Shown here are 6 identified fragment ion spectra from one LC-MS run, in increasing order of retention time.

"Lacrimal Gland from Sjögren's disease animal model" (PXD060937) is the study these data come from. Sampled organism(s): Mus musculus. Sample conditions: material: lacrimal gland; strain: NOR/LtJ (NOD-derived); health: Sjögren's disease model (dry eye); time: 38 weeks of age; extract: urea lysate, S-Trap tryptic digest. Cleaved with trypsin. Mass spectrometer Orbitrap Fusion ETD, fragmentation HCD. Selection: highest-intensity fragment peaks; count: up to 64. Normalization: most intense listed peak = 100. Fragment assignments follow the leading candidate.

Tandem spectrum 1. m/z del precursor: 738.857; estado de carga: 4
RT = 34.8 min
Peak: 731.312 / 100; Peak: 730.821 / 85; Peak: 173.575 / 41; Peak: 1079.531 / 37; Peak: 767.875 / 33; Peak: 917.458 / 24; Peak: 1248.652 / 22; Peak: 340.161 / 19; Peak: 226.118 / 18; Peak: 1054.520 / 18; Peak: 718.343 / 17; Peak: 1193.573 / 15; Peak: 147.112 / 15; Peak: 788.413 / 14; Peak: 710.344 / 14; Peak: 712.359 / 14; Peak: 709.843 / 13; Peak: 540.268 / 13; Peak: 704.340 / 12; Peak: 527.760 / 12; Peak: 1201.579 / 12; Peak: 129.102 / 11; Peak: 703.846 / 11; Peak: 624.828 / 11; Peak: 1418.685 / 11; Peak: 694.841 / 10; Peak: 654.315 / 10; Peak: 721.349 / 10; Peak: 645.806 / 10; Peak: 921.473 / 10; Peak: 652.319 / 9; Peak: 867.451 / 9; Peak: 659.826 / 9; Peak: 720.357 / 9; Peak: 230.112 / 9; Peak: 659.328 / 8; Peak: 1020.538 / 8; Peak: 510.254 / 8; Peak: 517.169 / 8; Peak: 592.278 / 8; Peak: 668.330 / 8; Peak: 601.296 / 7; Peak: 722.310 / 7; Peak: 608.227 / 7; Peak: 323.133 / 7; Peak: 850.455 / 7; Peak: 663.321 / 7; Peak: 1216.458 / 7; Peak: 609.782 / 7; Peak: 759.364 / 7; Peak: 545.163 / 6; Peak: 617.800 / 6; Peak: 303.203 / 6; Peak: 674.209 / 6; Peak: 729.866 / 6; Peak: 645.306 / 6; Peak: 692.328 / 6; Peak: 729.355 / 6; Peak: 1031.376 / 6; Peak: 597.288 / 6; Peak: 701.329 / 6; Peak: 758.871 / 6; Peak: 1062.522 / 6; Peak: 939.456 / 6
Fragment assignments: 129.102 (y1-H2O) | 147.112 (y1) | 340.161 (internal-PQN) | 540.268 (y9++) | 597.288 (y10++) | 617.800 (b12++) | 652.319 (b6) | 659.328 (b13-H2O++) | 659.826 (b13-H2O++ iso1) | 668.330 (b13++) | 694.841 (b14-H2O++) | 701.329 (y12-NH3++) | 703.846 (b14++) | 709.843 (y12++) | 710.344 (y12++ iso1) | 758.871 (b15-H2O++) | 759.364 (b15-NH3++) | 767.875 (b15++) | 867.451 (y7) | 939.456 (b9) | 1079.531 (y9) | 1193.573 (y10) | 1418.685 (y12)
Suggested sequence: VPGNFHVSTHSATAQPQNPDMTHTIHK - probable, 90%
Formula: C127H194N40O40S
Matched intensity: 32%

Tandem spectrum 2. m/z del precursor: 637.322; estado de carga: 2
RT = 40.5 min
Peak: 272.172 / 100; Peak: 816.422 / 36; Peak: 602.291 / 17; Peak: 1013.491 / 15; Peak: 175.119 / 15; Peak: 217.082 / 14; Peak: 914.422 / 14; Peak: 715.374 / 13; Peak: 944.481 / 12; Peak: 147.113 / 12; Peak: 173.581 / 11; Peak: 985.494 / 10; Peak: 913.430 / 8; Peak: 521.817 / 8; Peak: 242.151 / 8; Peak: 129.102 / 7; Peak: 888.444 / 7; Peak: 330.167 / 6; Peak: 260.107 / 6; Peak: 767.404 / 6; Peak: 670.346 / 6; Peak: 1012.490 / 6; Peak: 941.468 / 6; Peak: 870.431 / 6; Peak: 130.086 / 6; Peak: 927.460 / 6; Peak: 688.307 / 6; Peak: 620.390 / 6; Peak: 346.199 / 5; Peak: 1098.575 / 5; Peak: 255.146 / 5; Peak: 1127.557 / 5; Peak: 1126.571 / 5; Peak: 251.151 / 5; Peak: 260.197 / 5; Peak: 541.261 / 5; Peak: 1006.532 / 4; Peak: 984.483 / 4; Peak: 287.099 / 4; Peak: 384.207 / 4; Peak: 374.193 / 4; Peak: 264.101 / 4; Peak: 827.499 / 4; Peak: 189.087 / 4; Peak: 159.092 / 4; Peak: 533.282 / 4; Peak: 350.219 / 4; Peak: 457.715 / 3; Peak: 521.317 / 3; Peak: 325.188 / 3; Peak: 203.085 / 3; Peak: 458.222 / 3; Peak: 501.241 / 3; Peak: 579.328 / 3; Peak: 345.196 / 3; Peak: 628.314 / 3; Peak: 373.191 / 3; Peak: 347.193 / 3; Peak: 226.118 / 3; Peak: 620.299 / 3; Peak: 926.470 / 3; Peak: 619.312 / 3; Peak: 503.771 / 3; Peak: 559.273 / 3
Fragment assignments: 175.119 (y1) | 189.087 (a2) | 217.082 (b2) | 242.151 (internal-LQ) | 255.146 (y2-NH3) | 272.172 (y2) | 330.167 (b3) | 458.222 (b4) | 501.241 (y4) | 541.261 (b5-H2O) | 559.273 (b5) | 602.291 (y5) | 628.314 (precursor-H2O++) | 715.374 (y6) | 816.422 (y7) | 926.470 (y8-H2O) | 927.460 (y8-NH3) | 944.481 (y8)
Suggested sequence: TDLQTITNDPR - confident, 99%
Formula: C52H88N16O21
Matched intensity: 50%

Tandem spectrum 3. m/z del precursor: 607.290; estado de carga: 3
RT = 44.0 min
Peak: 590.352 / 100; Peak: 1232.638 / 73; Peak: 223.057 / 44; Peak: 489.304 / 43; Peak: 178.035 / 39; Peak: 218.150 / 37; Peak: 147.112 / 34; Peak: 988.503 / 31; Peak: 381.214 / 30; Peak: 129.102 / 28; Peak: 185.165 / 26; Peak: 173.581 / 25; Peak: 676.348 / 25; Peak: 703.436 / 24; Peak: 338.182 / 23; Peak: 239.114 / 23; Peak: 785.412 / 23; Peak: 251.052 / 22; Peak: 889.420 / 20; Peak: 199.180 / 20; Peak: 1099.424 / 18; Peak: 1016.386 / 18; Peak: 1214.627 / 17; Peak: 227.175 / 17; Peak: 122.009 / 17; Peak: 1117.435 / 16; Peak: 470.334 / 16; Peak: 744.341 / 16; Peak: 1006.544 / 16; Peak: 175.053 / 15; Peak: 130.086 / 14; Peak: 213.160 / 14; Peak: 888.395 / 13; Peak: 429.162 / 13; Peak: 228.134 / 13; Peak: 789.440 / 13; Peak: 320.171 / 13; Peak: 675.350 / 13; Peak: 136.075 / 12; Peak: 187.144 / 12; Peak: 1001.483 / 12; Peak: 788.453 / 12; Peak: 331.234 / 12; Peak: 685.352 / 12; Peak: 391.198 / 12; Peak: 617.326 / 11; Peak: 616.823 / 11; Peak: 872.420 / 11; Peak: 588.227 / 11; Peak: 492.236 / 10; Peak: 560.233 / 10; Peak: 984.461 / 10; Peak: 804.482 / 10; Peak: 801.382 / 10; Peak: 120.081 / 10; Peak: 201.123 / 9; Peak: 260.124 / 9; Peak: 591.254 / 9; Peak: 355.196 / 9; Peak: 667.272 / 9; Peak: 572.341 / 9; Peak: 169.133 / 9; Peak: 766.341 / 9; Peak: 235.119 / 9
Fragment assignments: 122.009 (a1) | 129.102 (y1-H2O) | 130.086 (y1-NH3) | 147.112 (y1) | 201.123 (y2-NH3) | 218.150 (y2) | 223.057 (a2) | 235.119 (internal-HP) | 239.114 (internal-TH) | 251.052 (b2) | 260.124 (internal-TGT) | 320.171 (internal-VTH-H2O) | 331.234 (y3) | 338.182 (internal-VTH) | 429.162 (internal-PESD) | 489.304 (y5) | 560.233 (a5) | 572.341 (y6-H2O) | 588.227 (b5) | 590.352 (y6) | 616.823 (y12++) | 617.326 (y12++ iso1) | 667.272 (b6-H2O) | 676.348 (y13-H2O++) | 685.352 (y13++) | 703.436 (y7) | 785.412 (y15++) | 804.482 (y8) | 1006.544 (y10) | 1016.386 (b9) | 1099.424 (b10-H2O) | 1117.435 (b10) | 1214.627 (y12-H2O) | 1232.638 (y12)
Suggested sequence: C(+45.99)TVTHPESDTLTGTIAK - confident, 99%
Formula: C75H126N20O28S2
Matched intensity: 62%

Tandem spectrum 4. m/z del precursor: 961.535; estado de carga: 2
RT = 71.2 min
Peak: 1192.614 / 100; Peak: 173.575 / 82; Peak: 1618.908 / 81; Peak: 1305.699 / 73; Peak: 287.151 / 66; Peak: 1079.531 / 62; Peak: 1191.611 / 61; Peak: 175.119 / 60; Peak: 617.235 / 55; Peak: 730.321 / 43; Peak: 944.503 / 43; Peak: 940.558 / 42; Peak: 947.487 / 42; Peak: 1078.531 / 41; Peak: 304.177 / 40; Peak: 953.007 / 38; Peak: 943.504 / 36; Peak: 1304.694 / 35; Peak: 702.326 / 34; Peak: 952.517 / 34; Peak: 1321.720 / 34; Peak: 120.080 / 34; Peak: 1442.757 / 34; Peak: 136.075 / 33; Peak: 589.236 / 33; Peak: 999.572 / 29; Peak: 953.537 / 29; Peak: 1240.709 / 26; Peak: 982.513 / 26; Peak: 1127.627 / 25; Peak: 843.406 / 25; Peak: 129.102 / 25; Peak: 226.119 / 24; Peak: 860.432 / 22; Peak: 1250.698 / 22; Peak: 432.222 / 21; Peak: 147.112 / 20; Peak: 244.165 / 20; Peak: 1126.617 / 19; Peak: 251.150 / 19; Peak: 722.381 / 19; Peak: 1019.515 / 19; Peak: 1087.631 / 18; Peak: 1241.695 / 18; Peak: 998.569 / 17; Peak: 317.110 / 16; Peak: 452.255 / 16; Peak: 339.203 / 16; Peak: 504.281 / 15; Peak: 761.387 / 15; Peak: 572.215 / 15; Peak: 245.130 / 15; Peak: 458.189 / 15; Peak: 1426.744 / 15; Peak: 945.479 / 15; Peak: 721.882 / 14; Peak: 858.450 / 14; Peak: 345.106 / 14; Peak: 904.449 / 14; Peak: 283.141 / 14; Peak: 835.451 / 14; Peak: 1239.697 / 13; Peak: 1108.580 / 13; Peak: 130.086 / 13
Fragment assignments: 120.080 (immonium F) | 136.075 (immonium Y) | 175.119 (y1) | 287.151 (b2-NH3) | 304.177 (b2) | 339.203 (internal-PQI) | 835.451 (b7) | 940.558 (y9) | 952.517 (precursor-H2O++) | 953.007 (precursor-NH3++) | 982.513 (b8) | 1087.631 (y10) | 1250.698 (y11) | 1304.694 (y12-NH3) | 1321.720 (y12) | 1618.908 (y15)
Suggested sequence: FRPSIAYFPQIVSVAAR - probable, 90%
Formula: C91H140N24O22
Matched intensity: 30%

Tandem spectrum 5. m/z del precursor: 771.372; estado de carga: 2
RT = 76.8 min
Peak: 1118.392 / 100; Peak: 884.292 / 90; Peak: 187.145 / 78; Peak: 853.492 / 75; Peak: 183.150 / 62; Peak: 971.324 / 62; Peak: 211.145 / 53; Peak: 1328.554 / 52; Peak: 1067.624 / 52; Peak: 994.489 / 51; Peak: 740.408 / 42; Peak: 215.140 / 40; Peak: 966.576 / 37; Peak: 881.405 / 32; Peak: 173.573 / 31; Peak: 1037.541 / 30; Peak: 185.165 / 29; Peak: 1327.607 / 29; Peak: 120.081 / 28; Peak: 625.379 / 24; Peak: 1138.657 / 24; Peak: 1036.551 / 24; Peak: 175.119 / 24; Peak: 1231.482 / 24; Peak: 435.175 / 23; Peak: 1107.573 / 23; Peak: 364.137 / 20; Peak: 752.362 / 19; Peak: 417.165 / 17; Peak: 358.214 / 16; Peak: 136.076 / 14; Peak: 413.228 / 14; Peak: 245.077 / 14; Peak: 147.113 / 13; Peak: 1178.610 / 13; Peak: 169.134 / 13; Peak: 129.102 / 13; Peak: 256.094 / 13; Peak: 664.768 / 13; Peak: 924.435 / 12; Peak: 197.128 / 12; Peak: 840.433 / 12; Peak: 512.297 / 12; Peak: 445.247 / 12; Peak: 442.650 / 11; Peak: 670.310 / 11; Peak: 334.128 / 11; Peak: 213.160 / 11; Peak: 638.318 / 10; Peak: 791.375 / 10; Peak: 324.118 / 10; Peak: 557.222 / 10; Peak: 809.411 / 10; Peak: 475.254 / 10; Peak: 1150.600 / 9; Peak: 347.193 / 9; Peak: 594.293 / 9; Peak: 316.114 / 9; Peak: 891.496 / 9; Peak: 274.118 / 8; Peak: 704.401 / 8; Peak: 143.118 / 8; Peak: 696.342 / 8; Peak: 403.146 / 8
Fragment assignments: 129.102 (y1-H2O) | 136.076 (immonium Y) | 147.113 (y1) | 187.145 (a2) | 197.128 (b2-H2O) | 215.140 (b2) | 334.128 (internal-IC(+45.99)A) | 347.193 (y3) | 364.137 (b3) | 417.165 (b4-H2O) | 435.175 (b4) | 475.254 (y4) | 638.318 (y5) | 752.362 (y6) | 881.405 (y7) | 994.489 (y8) | 1107.573 (y9) | 1178.610 (y10) | 1327.607 (y11)
Suggested sequence: TIC(+45.99)AILENYQAEK - confident, 99%
Formula: C66H108N16O22S2
Matched intensity: 28%
Likely interfering peptide: VIPLFSPQC(+45.99)GEC(+45.99)R, charge 2, m/z 770.84; its peaks: 175.119 (y1) | 213.160 (b2) | 324.118 (y2) | 884.292 (y7) | 971.324 (y8) | 1118.392 (y9) | 1231.482 (y10)

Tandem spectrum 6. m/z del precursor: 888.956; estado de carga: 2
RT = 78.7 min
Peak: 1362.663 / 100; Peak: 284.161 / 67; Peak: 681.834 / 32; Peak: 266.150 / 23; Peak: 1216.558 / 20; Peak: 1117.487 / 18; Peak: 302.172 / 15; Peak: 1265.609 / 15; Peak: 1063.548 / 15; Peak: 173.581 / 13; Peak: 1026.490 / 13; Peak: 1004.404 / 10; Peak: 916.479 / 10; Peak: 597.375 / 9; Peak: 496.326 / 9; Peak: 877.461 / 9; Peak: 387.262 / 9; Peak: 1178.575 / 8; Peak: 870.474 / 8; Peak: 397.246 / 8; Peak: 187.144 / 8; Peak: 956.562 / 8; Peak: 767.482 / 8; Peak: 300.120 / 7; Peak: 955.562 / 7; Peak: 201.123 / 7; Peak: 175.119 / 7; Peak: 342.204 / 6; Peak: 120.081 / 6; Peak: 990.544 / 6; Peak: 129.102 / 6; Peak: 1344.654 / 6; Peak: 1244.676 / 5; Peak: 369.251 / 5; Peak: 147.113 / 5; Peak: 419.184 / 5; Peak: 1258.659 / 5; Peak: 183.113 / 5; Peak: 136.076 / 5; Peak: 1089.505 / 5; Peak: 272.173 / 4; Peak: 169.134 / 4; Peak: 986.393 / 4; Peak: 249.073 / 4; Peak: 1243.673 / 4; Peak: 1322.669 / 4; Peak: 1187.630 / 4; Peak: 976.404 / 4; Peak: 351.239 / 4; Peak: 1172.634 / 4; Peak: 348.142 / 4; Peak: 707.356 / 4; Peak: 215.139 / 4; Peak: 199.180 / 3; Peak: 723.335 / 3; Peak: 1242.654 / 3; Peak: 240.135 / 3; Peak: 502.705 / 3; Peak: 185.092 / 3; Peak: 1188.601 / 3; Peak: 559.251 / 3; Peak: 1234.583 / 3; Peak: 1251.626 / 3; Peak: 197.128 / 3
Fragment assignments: 120.081 (immonium F) | 129.102 (y1-H2O) | 147.113 (y1) | 183.113 (b2-H2O) | 185.092 (internal-PS) | 187.144 (internal-TL-CO) | 197.128 (internal-TL-H2O) | 201.123 (b2) | 215.139 (internal-TL) | 284.161 (b3-H2O) | 300.120 (internal-PSD) | 302.172 (b3) | 397.246 (b4-H2O) | 496.326 (y4) | 597.375 (y5) | 681.834 (y12++) | 767.482 (y7) | 916.479 (y8) | 1063.548 (y9) | 1178.575 (y10) | 1265.609 (y11) | 1344.654 (y12-H2O) | 1362.663 (y12)
Suggested sequence: LSTLPSDFC(+45.99)GLTHLVK - confident, 99%
Formula: C79H129N19O23S2
Matched intensity: 57%